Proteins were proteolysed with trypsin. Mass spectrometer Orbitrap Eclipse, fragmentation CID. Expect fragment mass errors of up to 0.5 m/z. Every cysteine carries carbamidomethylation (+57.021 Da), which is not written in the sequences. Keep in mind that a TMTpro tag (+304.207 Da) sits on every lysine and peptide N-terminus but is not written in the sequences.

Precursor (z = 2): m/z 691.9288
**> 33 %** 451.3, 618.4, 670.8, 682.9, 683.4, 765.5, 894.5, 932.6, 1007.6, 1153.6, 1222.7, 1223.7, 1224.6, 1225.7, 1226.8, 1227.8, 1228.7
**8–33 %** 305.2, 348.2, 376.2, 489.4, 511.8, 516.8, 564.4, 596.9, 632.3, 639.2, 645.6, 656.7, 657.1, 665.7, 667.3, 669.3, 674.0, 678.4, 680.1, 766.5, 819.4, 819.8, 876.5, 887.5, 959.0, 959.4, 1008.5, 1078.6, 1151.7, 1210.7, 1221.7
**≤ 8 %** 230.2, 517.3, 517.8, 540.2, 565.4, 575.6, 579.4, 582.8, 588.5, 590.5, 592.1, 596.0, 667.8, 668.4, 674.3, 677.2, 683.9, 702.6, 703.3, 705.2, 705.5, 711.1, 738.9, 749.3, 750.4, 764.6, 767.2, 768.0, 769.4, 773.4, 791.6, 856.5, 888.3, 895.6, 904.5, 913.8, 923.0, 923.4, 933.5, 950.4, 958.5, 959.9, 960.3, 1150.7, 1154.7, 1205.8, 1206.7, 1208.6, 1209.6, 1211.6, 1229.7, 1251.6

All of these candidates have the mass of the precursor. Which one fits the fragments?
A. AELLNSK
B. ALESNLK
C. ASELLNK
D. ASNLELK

Best fit: B
Ion types: b and y; matched: 6 for A, 12 for B, 9 for C and 6 for D.

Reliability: high, 99%
Fragment matches: 348.2 is a(1); 376.2 is b(1); 451.3 is y(1); 489.4 is b(2); 564.4 is y(2); 565.4 is y(2) 13C; 590.5 is a(3); 618.4 is b(3); 678.4 is y(3); 682.9 is p-H2O++; 705.5 is b(4); 765.5 is y(4); 766.5 is y(4) 13C; 819.4 is b(5); 876.5 is y(5)-H2O; 894.5 is y(5); 895.6 is y(5) 13C; 904.5 is a(6); 932.6 is b(6); 933.5 is b(6) 13C; 1007.6 is y(6); 1008.5 is y(6) 13C